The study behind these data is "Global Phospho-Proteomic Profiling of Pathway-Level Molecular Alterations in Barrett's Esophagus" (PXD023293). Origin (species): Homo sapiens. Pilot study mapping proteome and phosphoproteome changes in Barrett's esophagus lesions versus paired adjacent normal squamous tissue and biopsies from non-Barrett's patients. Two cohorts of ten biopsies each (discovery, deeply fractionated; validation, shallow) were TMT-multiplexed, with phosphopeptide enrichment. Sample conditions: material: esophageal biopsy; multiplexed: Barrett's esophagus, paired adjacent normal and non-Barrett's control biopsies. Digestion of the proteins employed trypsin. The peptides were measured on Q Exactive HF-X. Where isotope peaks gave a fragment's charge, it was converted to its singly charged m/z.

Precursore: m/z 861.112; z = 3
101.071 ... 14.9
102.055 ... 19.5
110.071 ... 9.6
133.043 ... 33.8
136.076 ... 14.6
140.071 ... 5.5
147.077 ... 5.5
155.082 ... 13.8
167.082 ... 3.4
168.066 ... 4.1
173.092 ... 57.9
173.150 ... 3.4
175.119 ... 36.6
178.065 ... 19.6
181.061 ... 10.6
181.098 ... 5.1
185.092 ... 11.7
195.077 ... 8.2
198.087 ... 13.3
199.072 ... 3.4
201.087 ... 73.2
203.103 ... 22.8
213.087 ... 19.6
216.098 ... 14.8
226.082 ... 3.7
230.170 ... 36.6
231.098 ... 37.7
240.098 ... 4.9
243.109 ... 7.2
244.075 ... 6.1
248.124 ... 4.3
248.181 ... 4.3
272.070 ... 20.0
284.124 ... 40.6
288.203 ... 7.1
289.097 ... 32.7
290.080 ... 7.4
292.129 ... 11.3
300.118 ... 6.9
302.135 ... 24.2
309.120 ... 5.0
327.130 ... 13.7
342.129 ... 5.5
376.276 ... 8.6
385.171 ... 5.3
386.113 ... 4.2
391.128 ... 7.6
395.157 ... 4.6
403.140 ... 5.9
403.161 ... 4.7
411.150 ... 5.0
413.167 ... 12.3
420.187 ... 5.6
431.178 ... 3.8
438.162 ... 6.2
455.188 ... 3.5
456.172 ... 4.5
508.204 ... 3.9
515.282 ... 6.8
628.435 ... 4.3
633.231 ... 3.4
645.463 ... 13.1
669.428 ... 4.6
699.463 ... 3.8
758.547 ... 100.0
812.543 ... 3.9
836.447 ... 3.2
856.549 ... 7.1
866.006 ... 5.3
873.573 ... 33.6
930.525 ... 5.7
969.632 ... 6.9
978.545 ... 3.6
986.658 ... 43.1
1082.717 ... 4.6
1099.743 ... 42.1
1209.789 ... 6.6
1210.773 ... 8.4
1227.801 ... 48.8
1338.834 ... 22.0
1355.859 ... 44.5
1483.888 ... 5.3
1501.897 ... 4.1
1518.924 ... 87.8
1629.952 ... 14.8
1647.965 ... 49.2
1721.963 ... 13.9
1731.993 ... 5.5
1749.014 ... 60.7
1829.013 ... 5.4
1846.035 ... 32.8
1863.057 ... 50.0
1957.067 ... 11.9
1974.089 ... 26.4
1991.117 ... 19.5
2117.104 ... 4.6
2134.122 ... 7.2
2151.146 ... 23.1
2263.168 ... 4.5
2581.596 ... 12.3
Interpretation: AETEC[Carbamidomethyl]QNTEYQQLLDIK[TMT6plex]IR, 99%
Modifications: carbamidomethylation on C5 and a TMT 6/10/11-plex tag on K17
Chemical formula: C107[13C]4H182N29[15N]O38S
Matched intensity: 83%
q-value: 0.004
Protein match: Keratin, type I cytoskeletal 10 (KRT10, P13645)
Protein positions: 423-441
Organism: Homo sapiens
Precursor neutral mass: 2580.314 Da
Order not fixed by the main ion series: A1-E2
Annotation: imm(Q) = 101.07; imm(E) = 102.06; imm(C(cam)) = 133.04; imm(Y) = 136.08; a2 = 173.09; y1 = 175.12; int(NT-H2O) = 198.09; b2 = 201.09; int(ET-CO) = 203.10; int(ET-H2O) = 213.09; int(NT) = 216.10; cleaved tag = 230.17; int(ET) = 231.10; int(QN) = 243.11; int(EC[Carbamidomethyl]-H2O) = 272.07; b3-H2O = 284.12; y2 = 288.20; int(C[Carbamidomethyl]Q) = 289.10; int(EC[Carbamidomethyl]) = 290.08; int(YQ) = 292.13; b3 = 302.14; int(TEC[Carbamidomethyl]) = 391.13; int(C[Carbamidomethyl]QN) = 403.14; b4-H2O = 413.17; int(YQQ) = 420.19; b4 = 431.18; int(NTEY) = 508.20; y3-NH3 = 628.44; y3 = 645.46; y9-H2O++ = 669.43; int(LDIK[TMT6plex]) = 699.46; y4 = 758.55; y5-NH3 = 856.55; y12-H2O++ = 866.01; y5 = 873.57; y6-NH3 = 969.63; y6 = 986.66; y7-NH3 = 1082.72; y7 = 1099.74; y8-H2O = 1209.79; y8-NH3 = 1210.77; y8 = 1227.80; y9-NH3 = 1338.83; y9 = 1355.86; y10-NH3 = 1501.90; y10 = 1518.92; y11-H2O = 1629.95; y11 = 1647.97; y12-NH3 = 1731.99; y12 = 1749.01; y13-NH3 = 1846.04; y13 = 1863.06; y14-NH3 = 1974.09; y14 = 1991.12; y15-NH3 = 2134.12; y15 = 2151.15; y16-NH3 = 2263.17